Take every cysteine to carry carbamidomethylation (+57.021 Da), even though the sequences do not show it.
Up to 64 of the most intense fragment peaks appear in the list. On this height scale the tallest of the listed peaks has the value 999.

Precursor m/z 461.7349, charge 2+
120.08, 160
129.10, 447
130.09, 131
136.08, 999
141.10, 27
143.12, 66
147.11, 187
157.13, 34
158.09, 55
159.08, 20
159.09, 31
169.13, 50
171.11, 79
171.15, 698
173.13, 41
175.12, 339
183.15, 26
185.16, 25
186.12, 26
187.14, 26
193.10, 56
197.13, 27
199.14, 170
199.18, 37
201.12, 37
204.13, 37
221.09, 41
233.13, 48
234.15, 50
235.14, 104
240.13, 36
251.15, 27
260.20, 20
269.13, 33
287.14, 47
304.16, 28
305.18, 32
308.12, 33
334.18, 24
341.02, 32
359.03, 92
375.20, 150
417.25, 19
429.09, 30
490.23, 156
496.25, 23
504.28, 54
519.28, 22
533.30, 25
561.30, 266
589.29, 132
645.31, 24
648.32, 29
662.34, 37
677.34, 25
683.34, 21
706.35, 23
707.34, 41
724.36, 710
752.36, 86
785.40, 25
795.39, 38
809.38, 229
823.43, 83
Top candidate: LGYVDAER (high, 99%)
Elemental formula: C40H63N11O14
Monoisotopic mass: 921.4556 Da
Precursor mass error: -0.4 ppm
Matched intensity: 35%
Bonds covered: 7 of 7
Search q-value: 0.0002
Precursor neutral mass: 921.455 Da
Stretches of unproven order: none
Marked peaks: 136.08: Imm-Y; 143.12: a2; 158.09: y1-NH3; 171.11: b2; 175.12: y1; 287.14: y2-NH3; 304.16: y2; 375.20: y3; 490.23: y4; 589.29: y5; 752.36: y6; 809.38: y7

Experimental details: Protein cleavage by trypsin. Tandem mass spectra were obtained on Q Exactive HF by means of HCD fragmentation.